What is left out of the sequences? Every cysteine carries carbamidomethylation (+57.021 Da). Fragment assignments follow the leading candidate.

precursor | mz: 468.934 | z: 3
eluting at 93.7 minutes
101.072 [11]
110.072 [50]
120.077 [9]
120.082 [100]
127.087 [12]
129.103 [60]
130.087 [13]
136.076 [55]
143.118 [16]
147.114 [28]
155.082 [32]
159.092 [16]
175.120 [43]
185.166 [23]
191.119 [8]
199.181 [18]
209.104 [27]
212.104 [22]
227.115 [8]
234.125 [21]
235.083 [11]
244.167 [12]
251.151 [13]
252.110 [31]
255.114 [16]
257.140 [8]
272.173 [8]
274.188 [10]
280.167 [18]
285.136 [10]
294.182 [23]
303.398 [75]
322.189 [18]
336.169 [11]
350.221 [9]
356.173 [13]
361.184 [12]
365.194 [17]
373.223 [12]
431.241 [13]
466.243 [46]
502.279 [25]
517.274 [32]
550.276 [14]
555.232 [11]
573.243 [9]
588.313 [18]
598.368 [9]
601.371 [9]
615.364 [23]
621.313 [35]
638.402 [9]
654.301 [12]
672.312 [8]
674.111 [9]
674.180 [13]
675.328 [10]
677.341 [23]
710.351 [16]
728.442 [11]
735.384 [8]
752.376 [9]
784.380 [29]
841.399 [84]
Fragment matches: 147.114 y1+ | 294.182 y2+ | 431.241 y3+ | 502.279 y4+ | 615.364 y5+ | 728.442 y6+ | 252.110 b2+ | 365.194 b3+ | 466.243 b4+ | 677.341 b6+ | 129.103 y1-H2O+ | 130.087 y1-NH3+ | 235.083 b2-NH3+ | 322.189 LAH internal | 356.173 AHF internal | 110.072 Imm-H | 120.082 Imm-F
Candidates: {"NHLTPNLLAHFK": "near certain"}
Chemical formula: C65H101N19O16
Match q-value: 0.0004
Residues the ladder does not order: N1-H2, P5-N6

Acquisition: The biological material was derived from Drosophila melanogaster. The digestion used trypsin. Fragmented by HCD.